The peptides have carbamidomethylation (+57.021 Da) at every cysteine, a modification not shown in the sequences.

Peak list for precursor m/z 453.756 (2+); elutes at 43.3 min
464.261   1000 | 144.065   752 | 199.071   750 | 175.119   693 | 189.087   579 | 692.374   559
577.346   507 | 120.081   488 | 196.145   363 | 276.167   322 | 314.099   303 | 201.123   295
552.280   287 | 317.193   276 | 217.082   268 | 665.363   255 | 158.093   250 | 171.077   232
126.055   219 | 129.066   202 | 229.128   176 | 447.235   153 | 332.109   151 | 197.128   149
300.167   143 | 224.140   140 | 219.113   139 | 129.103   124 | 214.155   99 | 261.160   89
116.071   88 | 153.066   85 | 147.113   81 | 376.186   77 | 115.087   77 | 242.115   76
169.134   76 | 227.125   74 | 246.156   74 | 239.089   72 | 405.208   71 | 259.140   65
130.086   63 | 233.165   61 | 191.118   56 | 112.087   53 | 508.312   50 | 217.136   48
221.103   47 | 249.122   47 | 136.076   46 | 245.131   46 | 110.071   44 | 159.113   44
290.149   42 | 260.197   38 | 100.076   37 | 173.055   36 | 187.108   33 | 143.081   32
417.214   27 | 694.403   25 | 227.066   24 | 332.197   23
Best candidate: QLIFETR
Reliability: high, 99%
Modifications: none
Formula: C41H67N11O12
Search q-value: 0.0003
Protein match: ABC transporter ATP-binding protein (yufO, A0A0B7GZ56)
Neutral mass: 905.497 Da
Stretches of unproven order: Q1-L2
Fragment ions: 112.087 immonium R-NH3, 120.081 immonium F, 158.093 y1-NH3, 175.119 y1, 214.155 a2, 224.140 b2-H2O, 259.140 y2-NH3, 276.167 y2, 405.208 y3, 552.280 y4, 665.363 y5
Likely also present: DTDIFAAR [z=2] - 217.082 b2, 246.156 y2, 317.193 y3, 332.109 b3, 464.261 y4, 577.346 y5, 692.374 y6

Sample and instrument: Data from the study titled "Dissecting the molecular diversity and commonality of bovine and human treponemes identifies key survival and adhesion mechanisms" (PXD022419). Conditions of this sample: material: cell pellet. The digest was prepared with trypsin. Data were collected on Q Exactive.